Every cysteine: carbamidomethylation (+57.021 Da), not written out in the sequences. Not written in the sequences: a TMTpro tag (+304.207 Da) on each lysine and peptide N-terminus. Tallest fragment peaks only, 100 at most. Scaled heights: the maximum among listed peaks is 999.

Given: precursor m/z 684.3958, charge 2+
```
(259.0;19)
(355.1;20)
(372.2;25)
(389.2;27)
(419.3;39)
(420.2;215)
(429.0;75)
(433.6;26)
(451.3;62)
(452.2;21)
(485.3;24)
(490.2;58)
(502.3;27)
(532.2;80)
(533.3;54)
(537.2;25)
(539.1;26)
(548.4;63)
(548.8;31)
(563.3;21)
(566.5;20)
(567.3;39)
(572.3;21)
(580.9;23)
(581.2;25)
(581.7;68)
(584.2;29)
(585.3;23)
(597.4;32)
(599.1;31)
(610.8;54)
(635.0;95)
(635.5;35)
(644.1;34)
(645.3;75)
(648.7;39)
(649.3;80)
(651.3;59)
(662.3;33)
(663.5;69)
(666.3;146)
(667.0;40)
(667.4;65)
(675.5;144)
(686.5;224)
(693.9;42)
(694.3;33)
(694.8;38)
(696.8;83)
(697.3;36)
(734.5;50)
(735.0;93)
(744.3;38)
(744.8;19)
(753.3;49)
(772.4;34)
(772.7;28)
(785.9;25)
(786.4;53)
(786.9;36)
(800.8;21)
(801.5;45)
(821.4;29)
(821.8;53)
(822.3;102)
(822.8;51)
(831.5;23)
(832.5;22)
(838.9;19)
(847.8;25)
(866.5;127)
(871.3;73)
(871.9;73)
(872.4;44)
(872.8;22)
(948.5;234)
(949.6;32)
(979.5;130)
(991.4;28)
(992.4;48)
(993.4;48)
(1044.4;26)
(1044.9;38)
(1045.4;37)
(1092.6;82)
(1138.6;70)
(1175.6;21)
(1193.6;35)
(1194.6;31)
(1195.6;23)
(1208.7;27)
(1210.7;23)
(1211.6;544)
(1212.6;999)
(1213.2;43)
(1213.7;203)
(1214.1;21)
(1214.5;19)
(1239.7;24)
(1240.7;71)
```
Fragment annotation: y3 +LTR = 389.2; y4 +L = 502.3; y6 +AL = 686.5; y7 +D = 801.5; y8 +F = 948.5; b1 +D = 420.2; b2 +F = 567.3; b4 +DA = 753.3; b5 +L = 866.5; b6 +L = 979.5; b7 +L = 1092.6; y2-NH3 = 259.0; y4-NH3 = 485.3; y5-H2O = 597.4; b8-H2O = 1175.6; prec-H2O(2+) = 675.5; y8 iso1 = 949.6
Rank 1: DFDALLLTR (prob. 0.99)
Mods: only the fixed ones
Elemental formula: C56[13C]7H103N13[15N]2O18
Error: -0.8 ppm
Share of listed intensity explained: 22%
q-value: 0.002
Measured neutral mass: 1366.777 Da
Termini: one end was not made by the enzyme

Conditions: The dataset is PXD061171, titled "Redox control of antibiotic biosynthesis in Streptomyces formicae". Sample from Streptomyces formicae. Proteolysis was carried out with trypsin. Mass spectrometer Orbitrap Eclipse, fragmentation CID. Expect fragment mass errors of up to 0.5 m/z.